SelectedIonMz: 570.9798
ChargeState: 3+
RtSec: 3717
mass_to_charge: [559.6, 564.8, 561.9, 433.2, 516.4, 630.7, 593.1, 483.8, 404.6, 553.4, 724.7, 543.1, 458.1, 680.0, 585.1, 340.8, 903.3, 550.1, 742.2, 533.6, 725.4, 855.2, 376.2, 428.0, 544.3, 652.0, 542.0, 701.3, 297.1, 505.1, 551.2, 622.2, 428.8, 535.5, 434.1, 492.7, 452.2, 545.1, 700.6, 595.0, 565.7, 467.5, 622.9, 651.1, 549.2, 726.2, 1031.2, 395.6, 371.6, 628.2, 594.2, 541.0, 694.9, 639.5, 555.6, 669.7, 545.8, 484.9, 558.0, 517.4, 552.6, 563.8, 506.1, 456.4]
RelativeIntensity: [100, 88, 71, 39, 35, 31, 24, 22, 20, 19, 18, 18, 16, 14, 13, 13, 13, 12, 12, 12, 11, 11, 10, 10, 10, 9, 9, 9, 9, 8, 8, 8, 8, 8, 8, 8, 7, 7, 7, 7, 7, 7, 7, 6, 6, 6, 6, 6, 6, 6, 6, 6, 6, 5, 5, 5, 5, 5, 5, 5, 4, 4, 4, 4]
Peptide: [TMT6plex]-LLGDFQQSC[Carbamidomethyl]GK[TMT6plex]
Certainty: very strong, 99%
Modified residues: a TMT 6/10/11-plex tag on the N-terminus, carbamidomethylation on C9 and a TMT 6/10/11-plex tag on K11 | Calculated mass: 1709.9176 Da | Bond coverage: 6 of 10 | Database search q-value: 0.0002 | Measured neutral mass: 1709.918 Da | Stretches of unproven order: L1-D4, F5-Q6
Assigned peaks: 297.1 [y3 2+], 340.8 [y4 2+], 376.2 [y1], 404.6 [y5 2+], 428.0 [a2], 433.2 [y2], 434.1 [y2 13C], 452.2 [b6 2+], 516.4 [b7 2+], 542.0 [y7 2+], 559.6 [b8 2+], 564.8 [precursor-H2O 3+], 593.1 [y3], 594.2 [y3 13C], 630.7 [b9-H2O 2+], 680.0 [y4], 903.3 [b6]

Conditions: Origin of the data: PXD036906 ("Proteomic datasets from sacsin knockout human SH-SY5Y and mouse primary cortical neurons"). The sample was sourced from Mus musculus. Proteolysis was carried out with trypsin. How were the ions fragmented? By CID. Low-resolution MS/MS; allow 0.5 m/z on fragment masses.